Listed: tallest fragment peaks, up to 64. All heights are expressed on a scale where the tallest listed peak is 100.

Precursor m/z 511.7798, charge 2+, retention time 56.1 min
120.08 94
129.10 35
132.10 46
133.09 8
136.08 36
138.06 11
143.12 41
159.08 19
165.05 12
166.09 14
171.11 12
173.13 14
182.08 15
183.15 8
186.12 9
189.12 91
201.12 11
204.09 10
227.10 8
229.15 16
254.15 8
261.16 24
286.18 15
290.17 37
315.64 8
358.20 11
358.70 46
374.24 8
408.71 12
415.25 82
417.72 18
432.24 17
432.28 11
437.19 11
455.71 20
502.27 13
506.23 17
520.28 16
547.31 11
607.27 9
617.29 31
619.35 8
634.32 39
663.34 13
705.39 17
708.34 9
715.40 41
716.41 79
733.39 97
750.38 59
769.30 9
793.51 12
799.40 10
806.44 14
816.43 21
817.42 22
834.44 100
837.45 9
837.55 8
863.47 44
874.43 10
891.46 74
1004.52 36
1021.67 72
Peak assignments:
834.44  b7
733.39  b6
189.12  y2
891.46  b8
132.10  y1
634.32  b5
290.17  y3
136.08  Y immonium
617.29  b5-NH3
817.42  b7-NH3
816.43  b7-H2O
417.72  b7++
705.39  a6
506.23  int. VYEN
520.28  b4
806.44  a7
502.27  b4-H2O
171.11  y2-H2O
408.71  b7-H2O++
874.43  b8-NH3
Candidate sequences:
1. KVYENVTGL, 0.99
Modifications: none; Bond coverage: 5 of 8; Protein match: Focal adhesion kinase 1 (PTK2, Q05397); Taxon: Homo sapiens

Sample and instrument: Sample origin: Homo sapiens. Sample conditions: material: primary tumor tissue (colon); clinical group: colorectal adenocarcinoma; extract: HLA class I peptides (W6/32 immunoprecipitation). No digest: the peptides were measured without adding a protease. Instrument used: Orbitrap Ascend.